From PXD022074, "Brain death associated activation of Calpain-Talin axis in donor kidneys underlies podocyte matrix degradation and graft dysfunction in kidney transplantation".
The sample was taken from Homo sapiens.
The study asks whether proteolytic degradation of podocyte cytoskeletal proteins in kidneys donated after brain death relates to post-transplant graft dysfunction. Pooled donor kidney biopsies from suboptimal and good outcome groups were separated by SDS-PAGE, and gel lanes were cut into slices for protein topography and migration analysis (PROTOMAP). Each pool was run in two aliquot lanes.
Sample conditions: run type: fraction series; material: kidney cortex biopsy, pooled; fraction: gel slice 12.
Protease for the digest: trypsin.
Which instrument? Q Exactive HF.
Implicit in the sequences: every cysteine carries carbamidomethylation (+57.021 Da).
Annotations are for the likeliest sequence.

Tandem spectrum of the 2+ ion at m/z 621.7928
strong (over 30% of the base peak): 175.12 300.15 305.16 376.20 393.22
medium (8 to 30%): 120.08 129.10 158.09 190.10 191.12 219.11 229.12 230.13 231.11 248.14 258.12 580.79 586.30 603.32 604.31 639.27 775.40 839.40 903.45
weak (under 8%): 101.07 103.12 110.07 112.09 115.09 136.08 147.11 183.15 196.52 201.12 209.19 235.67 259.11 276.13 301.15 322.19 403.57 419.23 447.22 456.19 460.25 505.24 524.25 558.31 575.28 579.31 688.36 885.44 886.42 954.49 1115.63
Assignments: 101.07: a1+, 112.09: immonium R-NH3, 120.08: immonium F, 158.09: y1-NH3+, 175.12: y1+, 248.14: a2+, 258.12: b2-H2O+, 259.11: b2-NH3+, 276.13: b2+, 376.20: a3+, 460.25: y4-CH4SO+, 524.25: y4+, 575.28: y5-CH4SO+, 586.30: b5-H2O+, 604.31: b5+, 639.27: y5+, 688.36: y6-CH4SO+, 775.40: y7-CH4SO+, 839.40: y7+, 903.45: y8-CH4SO+
Best candidate: QFQSLDTTM[+15.9949]R, 0.98
Modifications: oxidation on M9
Calculated monoisotopic mass: 1241.5710 Da
Matched intensity: 44%
Backbone bonds with an ion: 5 of 9
Precursor neutral mass: 1241.571 Da